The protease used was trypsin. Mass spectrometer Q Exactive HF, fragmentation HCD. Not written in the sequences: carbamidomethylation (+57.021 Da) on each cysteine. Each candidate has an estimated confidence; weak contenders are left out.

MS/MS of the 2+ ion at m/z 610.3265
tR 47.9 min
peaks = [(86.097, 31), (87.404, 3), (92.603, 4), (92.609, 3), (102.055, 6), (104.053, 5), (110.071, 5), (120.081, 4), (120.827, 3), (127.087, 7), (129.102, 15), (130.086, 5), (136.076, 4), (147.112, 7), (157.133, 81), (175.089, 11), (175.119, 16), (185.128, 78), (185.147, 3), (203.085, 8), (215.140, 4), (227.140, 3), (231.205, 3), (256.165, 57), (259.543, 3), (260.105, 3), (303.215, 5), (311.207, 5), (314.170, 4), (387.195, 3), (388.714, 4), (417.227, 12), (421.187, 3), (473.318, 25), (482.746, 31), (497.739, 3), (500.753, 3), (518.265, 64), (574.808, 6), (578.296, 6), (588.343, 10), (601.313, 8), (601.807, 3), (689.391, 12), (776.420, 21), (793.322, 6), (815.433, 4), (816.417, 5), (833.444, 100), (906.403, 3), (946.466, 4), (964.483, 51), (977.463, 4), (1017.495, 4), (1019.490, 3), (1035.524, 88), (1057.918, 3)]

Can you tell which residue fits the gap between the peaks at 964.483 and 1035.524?
The separation is 71.041, consistent with alanine (A) at residue mass 71.037.

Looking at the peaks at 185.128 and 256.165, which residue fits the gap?
For a gap of 71.037, the match is alanine (A), with residue mass 71.037.

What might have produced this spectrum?
AIAMGSTDGLKR, 99%

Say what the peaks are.
imm(L/I): 86.097
imm(M): 104.053
a2: 157.133
AM-CO internal: 175.089
y1: 175.119
b2: 185.128
AM internal: 203.085
b3: 256.165
AMG internal: 260.105
y2: 303.215
y7++: 388.714
y8++: 417.227
y4: 473.318
y9++: 482.746
y10++: 518.265
y11++: 574.808
y5: 588.343
p-H2O++: 601.313
p-NH3++: 601.807
y6: 689.391
y7: 776.420
y8-H2O: 815.433
y8-NH3: 816.417
y8: 833.444
y9-H2O: 946.466
y9: 964.483
y10: 1035.524

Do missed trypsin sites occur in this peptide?
1, after K11.

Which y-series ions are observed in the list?
y1, y2, y4, y5, y6, y7, y8, y9, y10 and y11.

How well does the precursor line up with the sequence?
theoretical_mz=610.3268; error=-0.5 ppm.